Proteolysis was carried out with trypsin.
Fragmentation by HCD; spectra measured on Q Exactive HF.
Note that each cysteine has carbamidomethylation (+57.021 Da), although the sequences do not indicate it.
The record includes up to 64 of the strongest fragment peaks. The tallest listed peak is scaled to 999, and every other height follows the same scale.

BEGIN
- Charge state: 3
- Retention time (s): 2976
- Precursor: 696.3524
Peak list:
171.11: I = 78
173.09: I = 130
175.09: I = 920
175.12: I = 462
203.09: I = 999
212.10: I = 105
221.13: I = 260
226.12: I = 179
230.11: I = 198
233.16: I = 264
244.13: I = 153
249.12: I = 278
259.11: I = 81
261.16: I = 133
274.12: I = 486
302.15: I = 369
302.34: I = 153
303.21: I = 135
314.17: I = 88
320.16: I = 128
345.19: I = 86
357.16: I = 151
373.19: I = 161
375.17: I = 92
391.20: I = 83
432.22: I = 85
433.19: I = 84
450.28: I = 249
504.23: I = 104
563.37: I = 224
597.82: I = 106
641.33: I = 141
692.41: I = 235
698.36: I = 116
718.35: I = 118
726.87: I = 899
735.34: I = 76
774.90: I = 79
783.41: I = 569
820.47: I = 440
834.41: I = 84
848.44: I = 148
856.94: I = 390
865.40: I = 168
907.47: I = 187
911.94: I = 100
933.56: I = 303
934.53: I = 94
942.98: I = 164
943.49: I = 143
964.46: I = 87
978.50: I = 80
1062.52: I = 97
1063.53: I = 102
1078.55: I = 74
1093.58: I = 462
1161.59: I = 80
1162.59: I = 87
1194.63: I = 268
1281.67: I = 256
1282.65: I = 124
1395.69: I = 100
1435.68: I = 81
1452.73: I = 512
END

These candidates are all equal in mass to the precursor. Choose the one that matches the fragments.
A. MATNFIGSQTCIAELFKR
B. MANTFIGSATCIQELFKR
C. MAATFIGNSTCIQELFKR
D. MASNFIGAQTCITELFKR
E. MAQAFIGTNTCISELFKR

Option C. Counting the matched b and y ions gives 9 for A, 14 for B, 24 for C, 8 for D and 8 for E.

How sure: 99%
Identified fragments:
- y_1, 175.12
- y_2, 303.21
- y_3, 450.28
- y_4, 563.37
- y_5, 692.41
- y_6, 820.47
- y_7, 933.56
- y_8, 1093.58
- y_9, 1194.63
- y_9 2+, 597.82
- y_10, 1281.67
- y_10 2+, 641.33
- y_11, 1395.69
- y_11 2+, 698.36
- y_12, 1452.73
- y_12 2+, 726.87
- y_13 2+, 783.41
- y_14 2+, 856.94
- y_15 2+, 907.47
- y_16 2+, 942.98
- y_17 2+, 978.50
- b_2, 203.09
- b_3, 274.12
- b_4, 375.17
- y_12-NH3, 1435.68
- y_12-NH3 2+, 718.35
- y_13-NH3 2+, 774.90
- y_14-NH3 2+, 848.44
- b_4-H2O, 357.16
- b_5-H2O, 504.23
- a_2, 175.09
- int(IG), 171.11
- int(AT), 173.09
- int(TF-CO), 221.13
- int(AAT-H2O), 226.12
- int(FI-CO), 233.16
- int(AAT), 244.13
- int(TF), 249.12
- int(FI), 261.16
- int(ATF-H2O), 302.15
- int(ATF), 320.16
- int(AATF), 391.20
- int(FIGN), 432.22